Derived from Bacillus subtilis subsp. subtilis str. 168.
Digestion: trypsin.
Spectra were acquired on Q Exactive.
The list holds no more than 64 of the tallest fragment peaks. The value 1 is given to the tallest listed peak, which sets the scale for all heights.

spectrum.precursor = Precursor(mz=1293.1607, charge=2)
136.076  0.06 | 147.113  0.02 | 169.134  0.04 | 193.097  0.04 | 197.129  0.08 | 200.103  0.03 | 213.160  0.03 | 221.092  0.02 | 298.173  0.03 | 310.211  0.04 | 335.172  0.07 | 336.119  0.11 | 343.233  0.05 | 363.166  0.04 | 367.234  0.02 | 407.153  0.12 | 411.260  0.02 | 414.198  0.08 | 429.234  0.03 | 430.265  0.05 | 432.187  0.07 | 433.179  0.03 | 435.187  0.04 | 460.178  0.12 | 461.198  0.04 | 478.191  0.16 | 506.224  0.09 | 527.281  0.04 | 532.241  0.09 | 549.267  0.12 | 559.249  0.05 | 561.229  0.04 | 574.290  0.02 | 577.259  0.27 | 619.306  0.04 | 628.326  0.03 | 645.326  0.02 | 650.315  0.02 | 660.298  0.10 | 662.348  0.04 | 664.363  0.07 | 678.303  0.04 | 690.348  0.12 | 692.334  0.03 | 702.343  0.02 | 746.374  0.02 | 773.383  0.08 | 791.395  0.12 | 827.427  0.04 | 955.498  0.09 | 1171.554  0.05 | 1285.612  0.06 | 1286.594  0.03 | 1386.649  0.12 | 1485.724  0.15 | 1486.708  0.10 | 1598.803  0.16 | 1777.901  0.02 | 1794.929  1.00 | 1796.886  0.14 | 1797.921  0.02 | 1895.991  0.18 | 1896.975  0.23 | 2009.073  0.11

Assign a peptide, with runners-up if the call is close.
AAGYDVITPVIVTNTDQYSFSPVK
Probability correct: 99%
Alternative assignments: none found

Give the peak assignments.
{"Imm-Y": 136.076, "y1": 147.113, "int(PV-CO)": 169.134, "int(GY-CO)": 193.097, "int(PV)": 197.129, "b3": 200.103, "int(VI)": 213.160, "int(GY)": 221.092, "int(TPV)": 298.173, "int(PVI)": 310.211, "a4": 335.172, "int(GYD)": 336.119, "y3": 343.233, "b4": 363.166, "int(DQY)": 407.153, "int(VITP)": 411.260, "int(DVIT)": 429.234, "y4": 430.265, "int(GYDV)": 435.187, "b5-H2O": 460.178, "b5": 478.191, "a6": 549.267, "b6-H2O": 559.249, "b6": 577.259, "a7": 662.348, "y6": 664.363, "b7": 690.348, "b8-H2O": 773.383, "b8": 791.395, "y7": 827.427, "y8": 955.498, "y10": 1171.554, "y11": 1285.612, "y12": 1386.649, "y13": 1485.724, "y14": 1598.803, "y16-NH3": 1777.901, "y16": 1794.929, "y17": 1895.991, "y18": 2009.073}

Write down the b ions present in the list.
b3, b4, b5, b6, b7 and b8.

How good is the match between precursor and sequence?
The m/z calculates to 1293.1603, so the error is +0.3 ppm.

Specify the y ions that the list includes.
y1, y3, y4, y6, y7, y8, y10, y11, y12, y13, y14, y16, y17 and y18.